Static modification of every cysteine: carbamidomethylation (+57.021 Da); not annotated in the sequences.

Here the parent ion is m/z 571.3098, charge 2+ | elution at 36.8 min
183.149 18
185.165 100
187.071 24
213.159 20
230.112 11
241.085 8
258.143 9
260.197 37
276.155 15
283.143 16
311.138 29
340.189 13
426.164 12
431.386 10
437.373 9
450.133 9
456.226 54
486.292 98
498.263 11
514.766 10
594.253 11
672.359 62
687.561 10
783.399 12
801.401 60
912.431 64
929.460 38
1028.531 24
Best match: IVQEGEPIEK (99%)
Modified residues: none
Chemical formula: C50H84N12O18
Calculated mass: 1140.6027 Da
Matched intensity: 76%
Backbone bonds with an ion: 6 of 9
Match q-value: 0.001
Species: Aquifex aeolicus
Observed mass: 1140.605 Da
Annotation: 185.165 a2; 187.071 EG internal; 213.159 b2; 258.143 y2-H2O; 276.155 y2; 340.189 EPI internal; 456.226 y8-H2O(2+); 486.292 y4; 514.766 y9(2+); 672.359 y6; 783.399 y7-H2O; 801.401 y7; 912.431 y8-NH3; 929.460 y8; 1028.531 y9

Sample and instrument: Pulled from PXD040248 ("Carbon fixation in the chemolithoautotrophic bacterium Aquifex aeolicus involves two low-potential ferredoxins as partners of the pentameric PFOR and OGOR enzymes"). The specimen is from Aquifex aeolicus. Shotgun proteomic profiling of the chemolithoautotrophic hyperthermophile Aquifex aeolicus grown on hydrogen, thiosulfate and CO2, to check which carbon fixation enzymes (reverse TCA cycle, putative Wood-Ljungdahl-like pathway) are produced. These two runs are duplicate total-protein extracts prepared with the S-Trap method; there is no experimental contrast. Experimental condition: strain: VF5; material: cells; medium: SME mineral medium with thiosulfate under H2/CO2; time: late exponential phase; extract: total protein extract (5% SDS), S-Trap digestion. Protein digestion was performed with trypsin. The mass spectrometer used was Q Exactive, with HCD as the fragmentation method.